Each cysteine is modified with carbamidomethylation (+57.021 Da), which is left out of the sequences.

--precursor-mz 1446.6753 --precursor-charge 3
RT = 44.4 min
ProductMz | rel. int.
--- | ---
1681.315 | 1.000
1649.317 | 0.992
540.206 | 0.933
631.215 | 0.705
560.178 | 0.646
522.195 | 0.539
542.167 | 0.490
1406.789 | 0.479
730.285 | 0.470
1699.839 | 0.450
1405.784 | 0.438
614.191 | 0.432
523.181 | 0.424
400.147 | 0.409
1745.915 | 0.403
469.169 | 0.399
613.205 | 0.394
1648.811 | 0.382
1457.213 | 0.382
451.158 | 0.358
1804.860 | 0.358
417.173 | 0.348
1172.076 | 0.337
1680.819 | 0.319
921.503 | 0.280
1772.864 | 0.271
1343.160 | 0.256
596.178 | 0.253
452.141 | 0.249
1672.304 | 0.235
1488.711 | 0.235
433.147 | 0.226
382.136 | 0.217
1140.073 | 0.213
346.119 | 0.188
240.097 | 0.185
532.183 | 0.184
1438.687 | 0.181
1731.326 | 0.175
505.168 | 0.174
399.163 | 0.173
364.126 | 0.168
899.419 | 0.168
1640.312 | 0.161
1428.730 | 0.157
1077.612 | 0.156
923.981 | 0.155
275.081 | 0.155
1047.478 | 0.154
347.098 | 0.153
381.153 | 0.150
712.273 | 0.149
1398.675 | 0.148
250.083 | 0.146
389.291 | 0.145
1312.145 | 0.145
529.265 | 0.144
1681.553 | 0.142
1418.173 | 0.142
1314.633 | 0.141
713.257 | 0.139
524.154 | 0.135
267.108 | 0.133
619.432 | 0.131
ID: no peptide assigned
Measured neutral mass: 4337.004 Da

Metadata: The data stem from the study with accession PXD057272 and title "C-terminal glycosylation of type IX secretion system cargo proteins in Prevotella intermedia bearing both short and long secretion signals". Sampled organism(s): Prevotella intermedia ATCC 25611 = DSM 20706. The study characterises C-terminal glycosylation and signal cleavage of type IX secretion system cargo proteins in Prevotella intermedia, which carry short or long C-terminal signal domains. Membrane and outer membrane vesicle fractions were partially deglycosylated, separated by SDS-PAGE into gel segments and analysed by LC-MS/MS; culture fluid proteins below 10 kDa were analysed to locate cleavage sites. The sample: strain: ATCC 25611; medium: brain-heart infusion and tryptic soy broth with hemin, vitamin K and cysteine; time: 24 h growth. The proteins underwent trypsin digestion. Note that the instrument was Orbitrap Fusion Lumos.